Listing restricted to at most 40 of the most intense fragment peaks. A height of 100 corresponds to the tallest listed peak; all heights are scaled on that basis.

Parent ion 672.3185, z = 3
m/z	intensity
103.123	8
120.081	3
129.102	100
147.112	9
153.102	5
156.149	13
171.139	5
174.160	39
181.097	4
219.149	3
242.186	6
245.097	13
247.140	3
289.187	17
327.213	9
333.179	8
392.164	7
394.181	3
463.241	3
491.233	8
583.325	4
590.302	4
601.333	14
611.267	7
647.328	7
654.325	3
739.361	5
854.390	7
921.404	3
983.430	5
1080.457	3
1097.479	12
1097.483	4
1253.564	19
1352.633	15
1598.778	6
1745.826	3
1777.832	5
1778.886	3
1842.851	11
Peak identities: 129.102 -> y1-H2O | 1253.564 -> y11 | 1352.633 -> y12 | 1097.479 -> y9 | 1842.851 -> y16 | 147.112 -> y1 | 491.233 -> int. PM(ox)FV | 333.179 -> y3 | 854.390 -> y7 | 392.164 -> int. PM(ox)F | 611.267 -> y5 | 1598.778 -> y14 | 739.361 -> y6 | 983.430 -> y8 | 590.302 -> int. PM(ox)FVV | 394.181 -> int. M(ox)FV | 1080.457 -> y9-NH3 | 1745.826 -> y15 | 120.081 -> immonium F
Hits:
1) TAPM(ox)FVVGVNEDKYN(deam)GEK, fair, 80%
2) TAP(ox)MFVVGVNEDKYN(deam)GEK, speculative, 15%
The fragments leave the site open.
Measured neutral mass: 2013.934 Da

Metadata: Proteins were proteolysed with trypsin.